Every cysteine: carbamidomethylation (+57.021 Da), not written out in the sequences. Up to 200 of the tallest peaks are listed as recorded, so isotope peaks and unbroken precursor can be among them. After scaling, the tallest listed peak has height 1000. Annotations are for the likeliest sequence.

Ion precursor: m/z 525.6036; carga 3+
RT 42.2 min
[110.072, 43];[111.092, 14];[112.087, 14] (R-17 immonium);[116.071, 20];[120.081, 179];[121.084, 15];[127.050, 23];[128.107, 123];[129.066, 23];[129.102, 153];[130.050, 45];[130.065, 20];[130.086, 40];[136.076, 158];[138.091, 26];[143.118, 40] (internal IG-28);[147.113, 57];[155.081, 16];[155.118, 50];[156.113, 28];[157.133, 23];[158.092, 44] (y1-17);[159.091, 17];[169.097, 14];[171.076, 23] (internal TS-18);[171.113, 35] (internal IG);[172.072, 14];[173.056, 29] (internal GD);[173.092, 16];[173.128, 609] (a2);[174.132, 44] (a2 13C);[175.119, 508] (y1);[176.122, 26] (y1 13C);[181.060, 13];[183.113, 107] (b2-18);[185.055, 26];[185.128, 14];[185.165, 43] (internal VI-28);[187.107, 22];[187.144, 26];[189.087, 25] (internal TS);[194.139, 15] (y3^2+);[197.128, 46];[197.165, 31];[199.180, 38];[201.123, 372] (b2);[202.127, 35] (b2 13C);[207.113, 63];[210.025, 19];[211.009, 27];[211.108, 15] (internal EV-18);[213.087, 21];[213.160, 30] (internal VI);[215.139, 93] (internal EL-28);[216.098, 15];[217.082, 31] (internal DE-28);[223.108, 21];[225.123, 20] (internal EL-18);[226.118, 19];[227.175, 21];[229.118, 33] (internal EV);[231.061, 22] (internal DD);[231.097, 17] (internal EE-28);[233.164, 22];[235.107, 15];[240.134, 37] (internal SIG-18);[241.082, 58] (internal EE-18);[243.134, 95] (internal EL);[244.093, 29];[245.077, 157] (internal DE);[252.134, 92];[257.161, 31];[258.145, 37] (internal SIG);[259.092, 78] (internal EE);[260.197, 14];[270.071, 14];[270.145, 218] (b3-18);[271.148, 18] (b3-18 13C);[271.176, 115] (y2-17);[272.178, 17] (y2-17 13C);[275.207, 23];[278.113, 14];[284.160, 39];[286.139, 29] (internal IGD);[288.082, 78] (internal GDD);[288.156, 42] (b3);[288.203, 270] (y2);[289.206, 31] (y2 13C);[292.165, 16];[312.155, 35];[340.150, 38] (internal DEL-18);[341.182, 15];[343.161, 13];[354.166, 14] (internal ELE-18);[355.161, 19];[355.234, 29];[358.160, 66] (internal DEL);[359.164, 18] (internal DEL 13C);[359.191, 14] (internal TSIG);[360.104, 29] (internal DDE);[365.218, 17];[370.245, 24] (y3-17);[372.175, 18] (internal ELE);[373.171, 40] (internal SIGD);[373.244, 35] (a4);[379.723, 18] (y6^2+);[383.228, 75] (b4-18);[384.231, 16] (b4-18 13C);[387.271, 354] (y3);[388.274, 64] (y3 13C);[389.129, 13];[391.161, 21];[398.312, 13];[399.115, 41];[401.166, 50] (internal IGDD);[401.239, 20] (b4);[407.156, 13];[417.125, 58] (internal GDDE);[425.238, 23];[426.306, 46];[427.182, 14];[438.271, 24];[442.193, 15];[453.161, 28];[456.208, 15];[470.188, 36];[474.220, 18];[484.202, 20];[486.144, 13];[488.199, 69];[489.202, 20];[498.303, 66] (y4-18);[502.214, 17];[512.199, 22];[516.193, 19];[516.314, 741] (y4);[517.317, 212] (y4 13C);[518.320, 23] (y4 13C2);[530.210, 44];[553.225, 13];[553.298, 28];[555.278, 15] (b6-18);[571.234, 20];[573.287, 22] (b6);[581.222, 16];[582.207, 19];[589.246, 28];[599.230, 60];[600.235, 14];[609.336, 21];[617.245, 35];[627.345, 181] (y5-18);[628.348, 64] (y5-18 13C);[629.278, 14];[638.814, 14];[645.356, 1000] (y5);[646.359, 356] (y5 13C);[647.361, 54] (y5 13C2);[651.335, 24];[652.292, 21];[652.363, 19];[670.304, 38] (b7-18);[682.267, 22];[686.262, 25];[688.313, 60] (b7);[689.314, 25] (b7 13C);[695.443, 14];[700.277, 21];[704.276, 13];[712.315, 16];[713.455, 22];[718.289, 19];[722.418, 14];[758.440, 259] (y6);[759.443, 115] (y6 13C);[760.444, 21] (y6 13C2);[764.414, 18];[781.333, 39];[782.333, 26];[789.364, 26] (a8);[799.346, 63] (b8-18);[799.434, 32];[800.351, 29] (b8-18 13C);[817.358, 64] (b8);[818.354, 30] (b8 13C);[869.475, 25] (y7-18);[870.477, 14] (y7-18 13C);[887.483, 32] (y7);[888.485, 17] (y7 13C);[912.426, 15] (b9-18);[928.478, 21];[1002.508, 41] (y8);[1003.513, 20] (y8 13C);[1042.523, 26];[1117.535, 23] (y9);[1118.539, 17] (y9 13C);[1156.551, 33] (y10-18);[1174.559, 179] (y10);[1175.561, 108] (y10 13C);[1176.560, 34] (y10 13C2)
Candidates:
#1 VTSIGDDELEEVIR	almost certain, 99%
Formula: C66H111N17O27
Explained intensity: 73%
Bonds covered: 12 of 13
Taxon: Acetivibrio thermocellus
Measured neutral mass: 1573.789 Da
Probable co-eluting peptide: KIAILSSIAYNEFVDYKK/4 at m/z 526.30, with 147.113 [y1] | 275.207 [y2] | 426.306 [b4] | 438.271 [y3] | 553.298 [y4] | 652.363 [y5] | 713.455 [b7] | 799.434 [y6] | 928.478 [y7] | 1042.523 [y8]

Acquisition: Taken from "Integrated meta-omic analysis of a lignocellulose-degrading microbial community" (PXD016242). The sample: organism: SEM1b microbial consortium (Ruminiclostridium thermocellum, Coprothermobacter proteolyticus, Methanothermobacter thermautotrophicus and others); material: cells from culture; medium: spruce cellulose medium; time: 23 h. The proteins were cleaved with trypsin. The measurements used Q Exactive as the mass spectrometer and HCD for fragmentation.